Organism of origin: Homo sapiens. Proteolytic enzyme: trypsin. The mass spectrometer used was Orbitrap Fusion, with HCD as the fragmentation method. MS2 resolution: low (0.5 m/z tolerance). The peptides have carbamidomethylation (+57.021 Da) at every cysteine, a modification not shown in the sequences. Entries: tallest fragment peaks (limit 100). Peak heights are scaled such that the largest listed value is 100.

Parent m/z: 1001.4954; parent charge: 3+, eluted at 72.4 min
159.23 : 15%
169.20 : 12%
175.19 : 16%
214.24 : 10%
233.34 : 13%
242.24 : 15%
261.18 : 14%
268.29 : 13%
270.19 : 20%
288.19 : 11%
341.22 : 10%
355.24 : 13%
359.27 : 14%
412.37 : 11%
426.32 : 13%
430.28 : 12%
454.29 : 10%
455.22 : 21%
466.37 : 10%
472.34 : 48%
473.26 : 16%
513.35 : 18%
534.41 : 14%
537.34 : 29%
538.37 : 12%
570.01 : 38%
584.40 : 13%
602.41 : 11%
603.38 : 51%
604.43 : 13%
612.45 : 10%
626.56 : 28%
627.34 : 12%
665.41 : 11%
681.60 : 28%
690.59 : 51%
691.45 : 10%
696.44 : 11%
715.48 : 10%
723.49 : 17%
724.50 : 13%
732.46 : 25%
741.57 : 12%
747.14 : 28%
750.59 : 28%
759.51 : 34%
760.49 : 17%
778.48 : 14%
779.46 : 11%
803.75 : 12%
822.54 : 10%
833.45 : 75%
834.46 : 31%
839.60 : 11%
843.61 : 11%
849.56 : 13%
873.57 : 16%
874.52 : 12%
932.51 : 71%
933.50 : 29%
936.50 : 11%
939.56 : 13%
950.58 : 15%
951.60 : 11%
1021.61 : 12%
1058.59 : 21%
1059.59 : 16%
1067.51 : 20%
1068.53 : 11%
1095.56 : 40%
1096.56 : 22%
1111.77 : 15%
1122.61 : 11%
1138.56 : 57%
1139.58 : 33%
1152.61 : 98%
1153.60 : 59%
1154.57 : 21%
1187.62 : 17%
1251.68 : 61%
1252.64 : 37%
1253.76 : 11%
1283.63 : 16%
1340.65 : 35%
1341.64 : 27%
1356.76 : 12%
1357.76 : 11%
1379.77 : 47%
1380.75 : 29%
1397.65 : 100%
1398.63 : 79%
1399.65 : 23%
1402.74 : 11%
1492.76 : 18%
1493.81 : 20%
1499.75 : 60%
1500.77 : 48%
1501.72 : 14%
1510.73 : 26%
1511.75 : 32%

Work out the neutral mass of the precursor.
Multiplying (m/z − 1.00728) by 3 gives a neutral mass of 3001.464 Da.

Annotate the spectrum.
175.19 is y1, 472.34 is y4, 603.38 is y5, 732.46 is y6, 833.45 is y7, 932.51 is y8, 1095.56 is y9, 1152.61 is y10, 1283.63 is y11, 1340.65 is y12, 1397.65 is y13, 1510.73 is y14, 159.23 is b2, 288.19 is b3, 359.27 is b4, 430.28 is b5, 602.41 is b7, 715.48 is b8, 939.56 is b10, 1067.51 is b11, 534.41 is b11(2+), 1138.56 is b12, 570.01 is b12(2+), 1251.68 is b13, 626.56 is b13(2+), 1379.77 is b14, 690.59 is b14(2+), 454.29 is y4-H2O, 270.19 is b3-H2O, 341.22 is b4-H2O, 747.14 is b15(2+) or y14-H2O(2+), 803.75 is b16(2+) or y15-H2O(2+), 1492.76 is b15 or y14-H2O, 473.26 is y4 isotope, 604.43 is y5 isotope, 834.46 is y7 isotope, 933.50 is y8 isotope, 1068.53 is b11 isotope, 1096.56 is y9 isotope, 1139.58 is b12 isotope, 1153.60 is y10 isotope, 1252.64 is b13 isotope, 1341.64 is y12 isotope, 1380.75 is b14 isotope, 1398.63 is y13 isotope

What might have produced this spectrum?
1) ASEAATAISHQAIQILGGMGYVTEMPAER (confidence 99%)

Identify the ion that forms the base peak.
m/z 1397.65 is assigned as y13, that is, the last 13 residues (GGMGYVTEMPAER), charge 1+.

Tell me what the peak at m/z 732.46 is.
The ion at m/z 732.46 is y6, corresponding to the last 6 residues (EMPAER), charge 1+.

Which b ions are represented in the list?
b2, b3, b4, b5, b7, b8, b10, b11, b12, b13 and b14.

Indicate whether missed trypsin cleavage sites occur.
None present.